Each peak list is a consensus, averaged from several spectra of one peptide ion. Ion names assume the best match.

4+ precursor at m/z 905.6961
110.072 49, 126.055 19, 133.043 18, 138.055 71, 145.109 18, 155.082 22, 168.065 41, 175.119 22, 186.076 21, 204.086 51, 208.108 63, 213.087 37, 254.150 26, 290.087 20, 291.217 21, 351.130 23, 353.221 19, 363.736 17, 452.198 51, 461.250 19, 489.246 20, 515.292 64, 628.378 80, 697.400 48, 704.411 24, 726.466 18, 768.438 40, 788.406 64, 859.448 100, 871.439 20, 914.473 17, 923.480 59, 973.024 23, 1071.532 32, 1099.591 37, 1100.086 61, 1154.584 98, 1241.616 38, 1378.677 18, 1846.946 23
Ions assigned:
859.448	b6
1154.584	y10
628.378	b4
788.406	b5
515.292	b3
1100.086	y21^2+ 13C
923.480	y17^2+
110.072	imm. H
1241.616	y11
1099.591	y21^2+
213.087	int. PD
1071.532	b8
254.150	int. PGV
973.024	y18^2+
175.119	y1
155.082	int. PG
871.439	y7
353.221	int. PGVV
1378.677	y12
145.109	intact tag
133.043	imm. C(cam)
914.473	y17-H2O^2+
Candidate: (+144.10)-LQELC(+57.02)APDSS(+79.97)PPGVVPVLSAHSPSVGSEYFIR
Posterior probability: 75%
Other candidates: (+144.10)-LQELC(+57.02)APDS(+79.97)SPPGVVPVLSAHSPSVGSEYFIR [10%]
Protein match: Serine/threonine-protein kinase LMTK1 (Aatk, Q80YE4); Position in protein: 507-538; Taxon: Mus musculus

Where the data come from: The biological material was derived from Mus musculus. Tandem mass spectra were obtained by HCD.